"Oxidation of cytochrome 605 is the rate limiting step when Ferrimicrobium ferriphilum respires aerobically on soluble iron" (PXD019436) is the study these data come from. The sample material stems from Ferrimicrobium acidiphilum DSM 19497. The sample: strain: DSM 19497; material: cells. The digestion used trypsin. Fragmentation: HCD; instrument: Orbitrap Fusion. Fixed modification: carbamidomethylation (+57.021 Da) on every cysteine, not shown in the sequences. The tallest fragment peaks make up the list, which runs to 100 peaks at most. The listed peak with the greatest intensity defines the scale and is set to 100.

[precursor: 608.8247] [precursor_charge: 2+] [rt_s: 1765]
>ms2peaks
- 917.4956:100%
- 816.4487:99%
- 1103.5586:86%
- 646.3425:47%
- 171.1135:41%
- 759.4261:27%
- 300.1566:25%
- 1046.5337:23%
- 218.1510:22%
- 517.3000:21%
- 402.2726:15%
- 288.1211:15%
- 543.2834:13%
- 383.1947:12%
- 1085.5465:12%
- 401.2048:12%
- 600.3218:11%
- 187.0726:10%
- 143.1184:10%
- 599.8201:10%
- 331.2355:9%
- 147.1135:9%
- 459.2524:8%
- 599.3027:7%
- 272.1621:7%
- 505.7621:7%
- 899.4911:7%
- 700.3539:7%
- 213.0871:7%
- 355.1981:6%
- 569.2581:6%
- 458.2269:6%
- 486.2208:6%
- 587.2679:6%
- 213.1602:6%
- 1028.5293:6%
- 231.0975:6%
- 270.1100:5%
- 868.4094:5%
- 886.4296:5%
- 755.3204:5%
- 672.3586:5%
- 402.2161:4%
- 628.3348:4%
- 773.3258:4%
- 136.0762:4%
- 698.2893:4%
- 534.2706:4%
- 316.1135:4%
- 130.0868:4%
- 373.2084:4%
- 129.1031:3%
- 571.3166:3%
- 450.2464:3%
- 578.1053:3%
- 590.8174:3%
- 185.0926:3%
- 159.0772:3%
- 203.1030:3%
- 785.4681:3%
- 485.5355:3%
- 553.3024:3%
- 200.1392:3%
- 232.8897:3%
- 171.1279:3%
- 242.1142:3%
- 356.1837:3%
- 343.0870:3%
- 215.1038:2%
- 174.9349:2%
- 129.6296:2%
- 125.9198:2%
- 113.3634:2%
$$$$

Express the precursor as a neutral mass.
Subtract 1.00728 from the m/z and multiply the result by 2: 1215.635 Da.

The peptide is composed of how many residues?
The peptide is 12 residues long.

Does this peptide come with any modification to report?
Modifications to report: none.

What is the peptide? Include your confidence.
#1 LGETGLEDAIAK: 0.99

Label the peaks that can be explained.
y9 at 917.50, y8 at 816.45, y11 at 1103.56, y6 at 646.34, b2 at 171.11, y7 at 759.43, b3 at 300.16, y10 at 1046.53, y2 at 218.15, y5 at 517.30, y4 at 402.27, int(GET) at 288.12, y11-H2O²⁺ at 543.28, b4-H2O at 383.19, y11-H2O at 1085.55, b4 at 401.20, precursor-H2O²⁺ iso1 at 600.32, int(GE) at 187.07, a2 at 143.12, precursor-H2O²⁺ at 599.82, y3 at 331.24, y1 at 147.11, y9²⁺ at 459.25, a3 at 272.16, y9-H2O at 899.49, b7 at 700.35, int(ET-H2O) at 213.09, b5 at 458.23, y10-H2O at 1028.53, int(ET) at 231.10, int(GET-H2O) at 270.11, b9-H2O at 868.41, a7 at 672.36, y6-H2O at 628.33, int(EDA) at 316.11, y1-NH3 at 130.09, a4 at 373.21, y1-H2O at 129.10, b6 at 571.32, y9-H2O²⁺ at 450.25, int(TG) at 159.08, int(ET-CO) at 203.10, b6-H2O at 553.30, y2-H2O at 200.14

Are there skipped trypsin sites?
It has none.

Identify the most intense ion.
Ion: y9. m/z: 917.4956. Corresponds to the last 9 residues (TGLEDAIAK), charge 1+.

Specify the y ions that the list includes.
y1, y2, y3, y4, y5, y6, y7, y8, y9, y10 and y11.

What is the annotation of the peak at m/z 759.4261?
Ion: y7. m/z: 759.4261. Corresponds to the last 7 residues (LEDAIAK), charge 1+.